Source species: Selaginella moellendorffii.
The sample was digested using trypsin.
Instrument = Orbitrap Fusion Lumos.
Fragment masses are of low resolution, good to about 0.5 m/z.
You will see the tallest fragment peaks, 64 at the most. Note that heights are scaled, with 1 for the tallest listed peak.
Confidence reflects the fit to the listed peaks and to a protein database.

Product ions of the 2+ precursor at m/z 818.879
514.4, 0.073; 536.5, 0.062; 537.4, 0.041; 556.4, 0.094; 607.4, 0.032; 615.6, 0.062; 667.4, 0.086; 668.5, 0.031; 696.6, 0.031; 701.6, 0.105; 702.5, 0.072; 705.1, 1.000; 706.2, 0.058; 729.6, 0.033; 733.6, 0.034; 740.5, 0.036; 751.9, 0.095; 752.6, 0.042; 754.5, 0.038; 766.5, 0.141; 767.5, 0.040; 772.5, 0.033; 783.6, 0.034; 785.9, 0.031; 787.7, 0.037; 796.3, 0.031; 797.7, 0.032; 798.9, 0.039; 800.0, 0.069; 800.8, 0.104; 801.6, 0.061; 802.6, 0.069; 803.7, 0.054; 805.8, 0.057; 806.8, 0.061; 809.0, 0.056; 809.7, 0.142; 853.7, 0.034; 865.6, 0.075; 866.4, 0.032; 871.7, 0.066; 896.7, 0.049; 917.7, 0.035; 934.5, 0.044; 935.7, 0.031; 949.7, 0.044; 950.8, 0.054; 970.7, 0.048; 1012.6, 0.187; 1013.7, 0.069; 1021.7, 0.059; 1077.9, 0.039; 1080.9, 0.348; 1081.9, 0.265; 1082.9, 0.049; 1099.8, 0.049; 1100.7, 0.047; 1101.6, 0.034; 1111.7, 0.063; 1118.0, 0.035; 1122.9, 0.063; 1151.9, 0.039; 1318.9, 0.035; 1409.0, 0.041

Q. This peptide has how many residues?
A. Length: 14 residues.

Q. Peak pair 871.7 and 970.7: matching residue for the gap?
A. The gap comes to 99.0. The residue that fits is valine (V), residue mass 99.1.

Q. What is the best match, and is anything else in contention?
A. {"EVPAEVFVVM[+15.9949]DDDR": "confident, 99%"}

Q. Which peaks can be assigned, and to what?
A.
  556.4 y9²⁺
  607.4 b6-H2O
  667.4 y5
  668.5 y5 isotope
  705.1 y12²⁺
  766.5 y6
  767.5 y6 isotope
  772.5 b7
  809.7 precursor-H2O²⁺
  853.7 b8-H2O
  865.6 y7
  866.4 y7 isotope
  871.7 b8
  970.7 b9
  1012.6 y8
  1013.7 y8 isotope
  1099.8 b10-H2O
  1111.7 y9